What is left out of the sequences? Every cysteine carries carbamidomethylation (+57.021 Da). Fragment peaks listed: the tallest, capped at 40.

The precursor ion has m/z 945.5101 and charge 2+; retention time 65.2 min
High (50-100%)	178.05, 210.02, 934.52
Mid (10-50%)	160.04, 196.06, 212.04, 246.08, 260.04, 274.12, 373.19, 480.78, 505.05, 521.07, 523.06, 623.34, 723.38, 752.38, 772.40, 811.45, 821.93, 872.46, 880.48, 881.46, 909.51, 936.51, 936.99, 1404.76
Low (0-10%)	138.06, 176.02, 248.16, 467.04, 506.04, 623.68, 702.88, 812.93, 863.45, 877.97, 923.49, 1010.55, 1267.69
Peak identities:
248.16: y2
909.51: y8
1010.55: y9
1267.69: y11
1404.76: y12
702.88: y12^2
274.12: b2
373.19: b3
623.34: b5
752.38: b6
880.48: b7
772.40: b13^2
821.93: b14^2
872.46: b15^2
863.45: b7-17
812.93: b14-18^2
936.51: parent-18^2
936.99: parent-17^2
ID: LCVLHEKTPVSEKVTK with a sodium ion in place of a proton (+21.982 Da); the site is not settled
Confidence: high, 90%
Next best: none close
From protein: Albumin (ALB, P02769)
Neutral mass: 1889.006 Da

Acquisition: The study covers Homo sapiens and Mus musculus. The peptides result from digestion with trypsin. Which instrument? Q Exactive.